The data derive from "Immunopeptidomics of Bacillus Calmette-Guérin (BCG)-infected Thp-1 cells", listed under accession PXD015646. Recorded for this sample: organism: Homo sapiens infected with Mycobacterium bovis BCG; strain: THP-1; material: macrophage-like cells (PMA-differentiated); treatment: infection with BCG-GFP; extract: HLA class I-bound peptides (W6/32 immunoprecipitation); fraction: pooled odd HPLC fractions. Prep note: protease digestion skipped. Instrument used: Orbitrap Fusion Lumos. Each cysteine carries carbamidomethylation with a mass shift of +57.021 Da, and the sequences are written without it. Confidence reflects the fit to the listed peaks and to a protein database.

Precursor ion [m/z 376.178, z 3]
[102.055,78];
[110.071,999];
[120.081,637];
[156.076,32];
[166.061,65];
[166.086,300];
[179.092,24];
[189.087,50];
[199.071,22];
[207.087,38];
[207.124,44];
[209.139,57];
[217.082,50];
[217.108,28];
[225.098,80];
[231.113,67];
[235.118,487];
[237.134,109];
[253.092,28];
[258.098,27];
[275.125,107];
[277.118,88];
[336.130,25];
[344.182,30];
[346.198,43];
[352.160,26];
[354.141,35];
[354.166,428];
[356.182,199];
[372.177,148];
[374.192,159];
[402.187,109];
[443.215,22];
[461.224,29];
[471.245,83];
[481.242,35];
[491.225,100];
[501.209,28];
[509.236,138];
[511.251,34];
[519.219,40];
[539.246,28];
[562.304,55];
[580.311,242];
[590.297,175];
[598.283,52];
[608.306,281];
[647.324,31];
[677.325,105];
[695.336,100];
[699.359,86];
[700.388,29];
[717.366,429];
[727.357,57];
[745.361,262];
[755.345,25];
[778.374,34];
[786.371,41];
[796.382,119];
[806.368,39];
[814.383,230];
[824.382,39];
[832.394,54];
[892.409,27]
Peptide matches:
  HPHHVHSEF, 99%
Chemical formula: C51H67N17O13
Intensity explained: 83%
Matched peaks: imm E = 102.055 | imm H = 110.071 | imm F = 120.081 | y1 = 166.086 | internal SE-CO = 189.087 | internal SE-H2O = 199.071 | internal HS-H2O = 207.087 | a2 = 207.124 | internal HV-CO = 209.139 | internal SE = 217.082 | b2-H2O = 217.108 | internal HS = 225.098 | b2 = 235.118 | internal HV = 237.134 | internal HH = 275.125 | y2-H2O = 277.118 | internal HSE-H2O = 336.130 | a3 = 344.182 | internal HSE = 354.141 | b3-H2O = 354.166 | b3 = 372.177 | internal HHV = 374.192 | internal HVHS = 461.224 | internal PHHV = 471.245 | a4 = 481.242 | b4-H2O = 491.225 | y4-H2O = 501.209 | b4 = 509.236 | internal HHVH = 511.251 | y4 = 519.219 | a5 = 580.311 | b5-H2O = 590.297 | b5 = 608.306 | internal PHHVHS = 695.336 | a6 = 717.366 | b6-H2O = 727.357 | b6 = 745.361 | y6 = 755.345 | b7-H2O = 814.383 | b7 = 832.394 | y7 = 892.409